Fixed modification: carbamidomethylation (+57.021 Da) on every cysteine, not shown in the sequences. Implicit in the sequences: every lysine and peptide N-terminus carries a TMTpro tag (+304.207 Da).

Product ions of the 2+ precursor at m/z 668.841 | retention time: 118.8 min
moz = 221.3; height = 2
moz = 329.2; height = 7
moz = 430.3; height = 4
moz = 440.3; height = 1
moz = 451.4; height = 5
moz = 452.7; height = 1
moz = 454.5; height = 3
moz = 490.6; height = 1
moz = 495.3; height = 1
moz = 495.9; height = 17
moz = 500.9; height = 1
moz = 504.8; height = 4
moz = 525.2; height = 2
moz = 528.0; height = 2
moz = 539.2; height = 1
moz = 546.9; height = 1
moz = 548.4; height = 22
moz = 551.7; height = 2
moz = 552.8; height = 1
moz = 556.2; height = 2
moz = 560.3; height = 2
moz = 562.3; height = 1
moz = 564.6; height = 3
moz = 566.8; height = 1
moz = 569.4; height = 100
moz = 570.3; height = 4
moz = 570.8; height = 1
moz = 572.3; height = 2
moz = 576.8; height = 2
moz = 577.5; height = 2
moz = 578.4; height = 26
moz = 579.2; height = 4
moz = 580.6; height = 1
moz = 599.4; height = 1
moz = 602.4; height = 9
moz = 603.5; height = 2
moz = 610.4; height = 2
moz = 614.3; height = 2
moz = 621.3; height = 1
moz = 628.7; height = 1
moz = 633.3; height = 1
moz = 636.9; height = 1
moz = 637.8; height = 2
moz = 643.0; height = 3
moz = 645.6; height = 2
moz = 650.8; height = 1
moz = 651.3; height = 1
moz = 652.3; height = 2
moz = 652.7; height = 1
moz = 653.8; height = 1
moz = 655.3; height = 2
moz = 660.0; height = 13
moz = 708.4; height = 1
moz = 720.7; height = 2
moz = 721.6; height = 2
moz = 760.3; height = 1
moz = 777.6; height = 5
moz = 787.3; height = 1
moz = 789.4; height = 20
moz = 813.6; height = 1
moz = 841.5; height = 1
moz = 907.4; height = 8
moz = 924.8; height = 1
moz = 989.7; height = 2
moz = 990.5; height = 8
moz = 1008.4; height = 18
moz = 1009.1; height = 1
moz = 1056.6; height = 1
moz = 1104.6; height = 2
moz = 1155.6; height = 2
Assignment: GSVPDFTFY
Conf.: 0.99
PTMs: only the fixed ones | Elemental formula: C58[13C]7H90N10[15N]2O18 | Monoisotopic mass: 1335.6672 Da | Share of listed intensity explained: 28% | Backbone bonds with an ion: 4 of 8 | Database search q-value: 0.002 | Termini: one end was not made by the enzyme | Order not fixed by the main ion series: G1-V3, P4-D5, F8-Y9
Fragment annotation: 329.2 is y2; 430.3 is y3; 548.4 is b3; 577.5 is y4; 660.0 is precursor-18^2; 789.4 is y6; 907.4 is b6; 990.5 is b7-18; 1008.4 is b7

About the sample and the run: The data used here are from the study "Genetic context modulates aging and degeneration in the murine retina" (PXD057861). Sample from Mus musculus. Proteomics part of a multi-omics study of retinal aging across nine genetically diverse mouse strains (C57BL/6J, 129S1/SvImJ, NZO/HlLtJ, WSB/EiJ, CAST/EiJ, PWK/PhJ, NOD/ShiLtJ, A/J, BALB/cJ) at 4, 12 and 18+ months in both sexes. Retinal samples were randomized into TMTpro 16-plex multiplexes with a pooled carrier channel, so each run mixes strains and ages. Recorded for this sample: material: retina; mixed conditions: nine mouse strains at 4, 12 and 18 months, both sexes, plus pooled carrier channel. Proteins were cut into peptides with trypsin. Instrument: Orbitrap Eclipse, CID. Fragments were measured at unit resolution, so match them within 0.5 m/z.